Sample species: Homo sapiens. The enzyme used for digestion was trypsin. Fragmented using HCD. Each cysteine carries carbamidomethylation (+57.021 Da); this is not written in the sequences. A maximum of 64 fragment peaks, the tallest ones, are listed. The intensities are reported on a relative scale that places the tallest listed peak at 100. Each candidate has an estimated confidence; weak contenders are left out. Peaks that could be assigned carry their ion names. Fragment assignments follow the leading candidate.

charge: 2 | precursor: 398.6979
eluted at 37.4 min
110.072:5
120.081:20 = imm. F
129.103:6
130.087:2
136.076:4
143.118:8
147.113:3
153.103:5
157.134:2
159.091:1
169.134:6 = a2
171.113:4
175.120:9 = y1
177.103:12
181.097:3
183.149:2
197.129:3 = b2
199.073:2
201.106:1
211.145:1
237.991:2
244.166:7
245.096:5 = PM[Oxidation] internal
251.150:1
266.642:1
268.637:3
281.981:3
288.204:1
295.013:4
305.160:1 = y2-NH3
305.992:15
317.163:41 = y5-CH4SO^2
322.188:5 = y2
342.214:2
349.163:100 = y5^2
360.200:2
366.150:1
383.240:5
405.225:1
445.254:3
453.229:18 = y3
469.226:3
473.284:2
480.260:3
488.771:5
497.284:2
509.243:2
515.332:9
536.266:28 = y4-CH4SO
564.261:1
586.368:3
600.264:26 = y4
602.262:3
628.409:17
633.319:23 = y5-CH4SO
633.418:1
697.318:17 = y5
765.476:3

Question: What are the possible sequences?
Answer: VPM[Oxidation]MFR
Chance of being right: 0.85
Runners-up: VPMM[Oxidation]FR, 0.15
Same sequence; the site is what is uncertain.